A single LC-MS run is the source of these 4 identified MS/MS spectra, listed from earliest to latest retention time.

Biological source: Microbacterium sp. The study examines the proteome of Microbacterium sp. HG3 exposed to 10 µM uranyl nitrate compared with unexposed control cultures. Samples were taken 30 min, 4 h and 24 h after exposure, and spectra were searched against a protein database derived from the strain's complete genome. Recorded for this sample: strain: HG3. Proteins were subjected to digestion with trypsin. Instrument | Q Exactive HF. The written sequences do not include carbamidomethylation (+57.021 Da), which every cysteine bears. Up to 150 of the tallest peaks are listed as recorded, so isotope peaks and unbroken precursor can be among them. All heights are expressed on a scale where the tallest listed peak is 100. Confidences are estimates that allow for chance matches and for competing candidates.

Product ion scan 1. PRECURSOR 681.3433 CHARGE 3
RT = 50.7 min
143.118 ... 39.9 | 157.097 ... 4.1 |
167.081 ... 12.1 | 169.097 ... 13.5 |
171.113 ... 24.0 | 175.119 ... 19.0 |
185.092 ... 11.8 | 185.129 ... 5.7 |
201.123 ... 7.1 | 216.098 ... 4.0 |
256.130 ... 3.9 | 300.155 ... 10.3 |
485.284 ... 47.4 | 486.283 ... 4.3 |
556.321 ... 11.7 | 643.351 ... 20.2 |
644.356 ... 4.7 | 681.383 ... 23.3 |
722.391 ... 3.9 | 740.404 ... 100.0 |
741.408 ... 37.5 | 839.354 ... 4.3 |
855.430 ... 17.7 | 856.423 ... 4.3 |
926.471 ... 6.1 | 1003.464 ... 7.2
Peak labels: 175.119 -> y1 | 485.284 -> y5 | 556.321 -> y6 | 643.351 -> y7 | 740.404 -> y8 | 855.430 -> y9 | 926.471 -> y10 | 171.113 -> b2 | 1003.464 -> b11 | 722.391 -> y8-H2O | 143.118 -> a2 | 157.097 -> int(PS-CO) | 167.081 -> int(PS-H2O) | 169.097 -> int(AP) | 185.092 -> int(PS) | 185.129 -> int(AL) | 201.123 -> int(LS) | 216.098 -> int(SQ) | 256.130 -> int(PSA) | 300.155 -> int(LAD) | 644.356 -> y7 M+1 | 741.408 -> y8 M+1
Call: AVSDSSQLSGALADPSAPAAAR
Certainty: strong
Modified residues: none | Explained intensity: 92%

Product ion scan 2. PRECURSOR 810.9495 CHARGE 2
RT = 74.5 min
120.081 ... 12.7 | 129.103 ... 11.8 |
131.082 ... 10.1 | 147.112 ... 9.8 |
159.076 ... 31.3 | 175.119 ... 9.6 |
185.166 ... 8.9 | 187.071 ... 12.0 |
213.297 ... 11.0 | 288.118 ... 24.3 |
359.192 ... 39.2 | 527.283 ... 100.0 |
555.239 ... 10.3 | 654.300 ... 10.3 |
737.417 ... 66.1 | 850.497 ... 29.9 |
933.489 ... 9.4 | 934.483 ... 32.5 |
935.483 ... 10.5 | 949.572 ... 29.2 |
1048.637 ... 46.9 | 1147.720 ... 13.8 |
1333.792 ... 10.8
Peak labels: 147.112 -> y1 | 359.192 -> y3 | 527.283 -> y5 | 737.417 -> y7 | 850.497 -> y8 | 949.572 -> y9 | 1048.637 -> y10 | 1147.720 -> y11 | 159.076 -> b2 | 288.118 -> b3 | 129.103 -> y1-H2O | 555.239 -> b6-H2O | 654.300 -> b7-H2O | 131.082 -> a2 | 187.071 -> int(EG)
Call: SAEGEVVVIPIPAPDK
Certainty: very strong
Modified residues: none | Explained intensity: 81%

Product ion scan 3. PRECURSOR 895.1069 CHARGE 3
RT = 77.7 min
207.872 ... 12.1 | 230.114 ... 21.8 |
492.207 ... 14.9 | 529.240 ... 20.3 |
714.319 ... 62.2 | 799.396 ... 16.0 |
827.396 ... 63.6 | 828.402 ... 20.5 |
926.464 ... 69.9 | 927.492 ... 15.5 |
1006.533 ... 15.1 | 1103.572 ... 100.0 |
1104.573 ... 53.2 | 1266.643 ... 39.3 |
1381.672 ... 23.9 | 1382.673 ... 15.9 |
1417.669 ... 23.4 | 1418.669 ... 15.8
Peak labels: 1006.533 -> y9 | 1103.572 -> y10 | 1266.643 -> y11 | 1381.672 -> y12 | 529.240 -> b4 | 714.319 -> b6 | 827.396 -> b7 | 926.464 -> b8 | 1417.669 -> b12 | 230.114 -> int(TQ) | 492.207 -> int(TQFD) | 828.402 -> b7 M+1 | 1104.573 -> y10 M+1 | 1382.673 -> y12 M+1 | 1418.669 -> b12 M+1
Call: REQDGQIVTQFDYPSCESLGLIK
Certainty: strong
Modified residues: only the fixed ones | Explained intensity: 93%

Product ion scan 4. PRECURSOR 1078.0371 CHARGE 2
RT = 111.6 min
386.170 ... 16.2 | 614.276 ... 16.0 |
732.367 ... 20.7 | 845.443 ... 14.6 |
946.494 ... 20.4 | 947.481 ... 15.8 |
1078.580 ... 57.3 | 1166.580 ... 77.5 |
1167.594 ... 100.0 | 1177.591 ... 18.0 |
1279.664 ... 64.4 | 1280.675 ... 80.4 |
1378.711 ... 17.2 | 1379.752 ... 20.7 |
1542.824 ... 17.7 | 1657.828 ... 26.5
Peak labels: 732.367 -> y7 | 845.443 -> y8 | 946.494 -> y9 | 1166.580 -> y11 | 1279.664 -> y12 | 1378.711 -> y13 | 386.170 -> b4 | 614.276 -> b6 | 1280.675 -> y12 M+1
Call: AENALDYVLGYTIGNDVTAR
Certainty: strong
Modified residues: none | Explained intensity: 56%